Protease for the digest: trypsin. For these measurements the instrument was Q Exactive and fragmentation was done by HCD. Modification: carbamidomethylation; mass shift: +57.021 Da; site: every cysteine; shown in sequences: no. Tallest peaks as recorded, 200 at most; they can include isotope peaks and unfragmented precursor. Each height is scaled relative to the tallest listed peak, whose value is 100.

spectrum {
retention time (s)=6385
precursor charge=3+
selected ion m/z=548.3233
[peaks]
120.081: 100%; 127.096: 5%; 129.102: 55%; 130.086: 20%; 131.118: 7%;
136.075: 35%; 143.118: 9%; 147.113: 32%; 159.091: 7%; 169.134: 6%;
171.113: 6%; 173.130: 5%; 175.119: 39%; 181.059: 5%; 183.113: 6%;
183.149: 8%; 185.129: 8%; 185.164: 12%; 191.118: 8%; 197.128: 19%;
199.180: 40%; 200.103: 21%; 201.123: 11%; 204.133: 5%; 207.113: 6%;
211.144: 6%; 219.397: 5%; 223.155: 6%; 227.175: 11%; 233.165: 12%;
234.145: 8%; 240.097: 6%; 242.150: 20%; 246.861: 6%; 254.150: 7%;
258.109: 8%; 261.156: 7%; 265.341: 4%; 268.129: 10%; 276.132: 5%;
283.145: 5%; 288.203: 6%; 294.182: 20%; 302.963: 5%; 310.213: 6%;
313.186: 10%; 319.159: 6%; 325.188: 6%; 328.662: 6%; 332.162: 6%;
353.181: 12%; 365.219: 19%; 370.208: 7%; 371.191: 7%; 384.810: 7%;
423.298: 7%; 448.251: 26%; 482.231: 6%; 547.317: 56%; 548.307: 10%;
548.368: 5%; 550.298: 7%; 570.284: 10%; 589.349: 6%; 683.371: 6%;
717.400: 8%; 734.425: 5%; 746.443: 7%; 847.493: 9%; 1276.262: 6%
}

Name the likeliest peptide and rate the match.
* AQLQELLLQQIAFK: 99%

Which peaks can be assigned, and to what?
mz,ion
147.113,y1 +K
294.182,y2 +F
365.219,y3 +A
183.113,y3²⁺
734.425,y6 +QQI
847.493,y7 +L
200.103,b2 +AQ
313.186,b3 +L
570.284,b5 +QE
683.371,b6 +L
129.102,y1-H2O
130.086,y1-NH3
717.400,y6-NH3
353.181,int. LQE-H2O
370.208,int. QLQ
371.191,int. LQE
120.081,imm. F

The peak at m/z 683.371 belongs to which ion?
m/z 683.371 = b6; the first 6 residues (AQLQEL), charge 1+.

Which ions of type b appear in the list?
b2, b3, b5 and b6.

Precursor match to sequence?
The theoretical value, m/z 548.3224, yields a relative error of +1.6 ppm.

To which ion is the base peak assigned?
The peak at m/z 120.081 is assigned to imm. F, which represents the immonium ion of phenylalanine.